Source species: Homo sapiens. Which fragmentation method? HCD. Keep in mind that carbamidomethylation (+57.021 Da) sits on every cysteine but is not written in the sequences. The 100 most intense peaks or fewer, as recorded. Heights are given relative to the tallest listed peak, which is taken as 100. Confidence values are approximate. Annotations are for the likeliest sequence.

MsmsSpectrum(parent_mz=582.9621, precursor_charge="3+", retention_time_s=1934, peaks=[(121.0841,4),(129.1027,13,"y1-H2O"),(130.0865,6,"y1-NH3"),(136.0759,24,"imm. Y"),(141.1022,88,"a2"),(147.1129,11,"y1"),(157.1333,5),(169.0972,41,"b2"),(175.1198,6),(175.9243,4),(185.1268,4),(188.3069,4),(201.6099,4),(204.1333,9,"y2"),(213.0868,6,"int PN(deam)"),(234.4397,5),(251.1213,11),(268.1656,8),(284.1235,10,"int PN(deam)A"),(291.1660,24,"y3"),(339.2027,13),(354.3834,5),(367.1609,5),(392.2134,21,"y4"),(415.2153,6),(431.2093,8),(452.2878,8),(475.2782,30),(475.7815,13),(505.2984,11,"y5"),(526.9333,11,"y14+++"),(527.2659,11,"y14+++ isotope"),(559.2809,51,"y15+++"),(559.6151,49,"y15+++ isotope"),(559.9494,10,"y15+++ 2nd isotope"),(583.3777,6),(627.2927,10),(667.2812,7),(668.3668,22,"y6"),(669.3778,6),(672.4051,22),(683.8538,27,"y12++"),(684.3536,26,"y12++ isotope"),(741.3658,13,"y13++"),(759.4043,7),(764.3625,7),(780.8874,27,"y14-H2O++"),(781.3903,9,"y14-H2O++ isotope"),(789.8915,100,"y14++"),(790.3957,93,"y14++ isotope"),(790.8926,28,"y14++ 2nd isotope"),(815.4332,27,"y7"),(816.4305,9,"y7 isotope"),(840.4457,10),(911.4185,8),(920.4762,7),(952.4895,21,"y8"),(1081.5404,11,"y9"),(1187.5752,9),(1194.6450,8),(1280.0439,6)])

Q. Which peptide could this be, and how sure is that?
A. APPN(deam)ATLEHFYLTSGK [0.99]